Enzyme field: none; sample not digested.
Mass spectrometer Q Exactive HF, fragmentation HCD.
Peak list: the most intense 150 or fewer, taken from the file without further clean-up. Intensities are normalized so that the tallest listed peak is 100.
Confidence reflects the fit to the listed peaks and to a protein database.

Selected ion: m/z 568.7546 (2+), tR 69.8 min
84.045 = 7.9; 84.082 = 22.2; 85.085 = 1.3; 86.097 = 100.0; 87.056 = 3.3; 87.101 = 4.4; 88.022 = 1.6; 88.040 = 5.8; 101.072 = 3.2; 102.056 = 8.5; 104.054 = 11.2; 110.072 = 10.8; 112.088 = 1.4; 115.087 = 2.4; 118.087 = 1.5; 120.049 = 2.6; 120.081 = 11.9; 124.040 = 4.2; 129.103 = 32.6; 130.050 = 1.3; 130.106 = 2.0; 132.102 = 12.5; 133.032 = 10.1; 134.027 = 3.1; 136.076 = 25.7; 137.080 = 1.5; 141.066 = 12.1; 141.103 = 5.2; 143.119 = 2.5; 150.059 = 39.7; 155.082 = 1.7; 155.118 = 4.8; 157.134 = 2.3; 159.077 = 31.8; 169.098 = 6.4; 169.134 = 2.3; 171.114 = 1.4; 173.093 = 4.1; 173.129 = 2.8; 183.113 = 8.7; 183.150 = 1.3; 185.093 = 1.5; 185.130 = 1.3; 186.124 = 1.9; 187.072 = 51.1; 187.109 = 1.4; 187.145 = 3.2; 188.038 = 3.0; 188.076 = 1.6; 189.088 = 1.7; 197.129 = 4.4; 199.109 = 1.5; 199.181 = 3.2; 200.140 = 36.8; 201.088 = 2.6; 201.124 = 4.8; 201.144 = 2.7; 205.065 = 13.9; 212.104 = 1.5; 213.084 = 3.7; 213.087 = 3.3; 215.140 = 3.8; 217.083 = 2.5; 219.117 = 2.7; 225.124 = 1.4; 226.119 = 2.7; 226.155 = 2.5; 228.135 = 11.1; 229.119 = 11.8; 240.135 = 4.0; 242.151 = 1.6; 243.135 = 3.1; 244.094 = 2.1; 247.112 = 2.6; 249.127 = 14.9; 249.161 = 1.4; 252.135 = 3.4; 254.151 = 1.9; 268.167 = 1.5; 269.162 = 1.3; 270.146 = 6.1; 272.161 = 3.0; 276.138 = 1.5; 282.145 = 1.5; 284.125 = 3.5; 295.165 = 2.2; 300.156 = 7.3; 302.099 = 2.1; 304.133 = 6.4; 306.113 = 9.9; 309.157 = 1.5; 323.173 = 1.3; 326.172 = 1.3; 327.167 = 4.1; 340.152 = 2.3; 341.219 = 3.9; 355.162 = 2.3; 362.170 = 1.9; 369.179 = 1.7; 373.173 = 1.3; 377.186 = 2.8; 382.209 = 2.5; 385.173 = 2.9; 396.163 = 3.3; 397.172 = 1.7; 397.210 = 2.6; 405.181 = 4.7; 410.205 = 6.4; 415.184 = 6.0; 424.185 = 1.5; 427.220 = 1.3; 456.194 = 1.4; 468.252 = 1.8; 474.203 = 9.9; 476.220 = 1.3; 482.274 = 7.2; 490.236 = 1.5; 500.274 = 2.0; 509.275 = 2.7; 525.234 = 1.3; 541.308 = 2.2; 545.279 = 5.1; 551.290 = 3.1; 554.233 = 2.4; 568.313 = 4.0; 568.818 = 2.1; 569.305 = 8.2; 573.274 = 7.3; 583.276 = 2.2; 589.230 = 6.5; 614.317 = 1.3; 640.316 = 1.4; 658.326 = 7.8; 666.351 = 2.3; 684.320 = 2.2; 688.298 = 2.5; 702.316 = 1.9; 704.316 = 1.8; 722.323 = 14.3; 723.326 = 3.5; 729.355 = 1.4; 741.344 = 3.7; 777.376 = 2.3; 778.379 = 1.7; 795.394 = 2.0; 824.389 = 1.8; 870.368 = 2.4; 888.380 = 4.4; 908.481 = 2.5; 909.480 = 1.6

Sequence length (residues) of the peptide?
It has 11 residues.

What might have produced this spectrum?
GEIDPATGM[+15.9949]VM, probability 99%

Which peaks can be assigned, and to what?
y1+ (150.059) | y2+ (249.127) | y3+ (396.163) | y5+ (554.233) | y7+ (722.323) | b2+ (187.072) | b3+ (300.156) | b4+ (415.184) | b6+ (583.276) | b7+ (684.320) | b8+ (741.344) | b9+ (888.380) | y5-CH4SO+ (490.236) | y7-CH4SO+ (658.326) | y7-H2O+ (704.316) | b3-H2O+ (282.145) | b4-H2O+ (397.172) | b9-H2O+ (870.368) | a2+ (159.077) | a3+ (272.161) | internal-PAT-H2O (252.135) | internal-PAT (270.146) | internal-DPA (284.125) | internal-GM[+15.9949]V (304.133) | internal-TGM[+15.9949] (306.113) | internal-IDP (326.172) | internal-PATG (327.167) | internal-DPAT (385.173) | internal-IDPA (397.210) | internal-TGM[+15.9949]V (405.181) | internal-PATGM[+15.9949] (474.203) | internal-PATGM[+15.9949]V (573.274) | Imm-E-H2O (84.045) | Imm-L/I (86.097) | Imm-D (88.040) | Imm-E (102.056) | Imm-M (104.054) | Imm-L/I isotope (87.101) | y7+ isotope (723.326)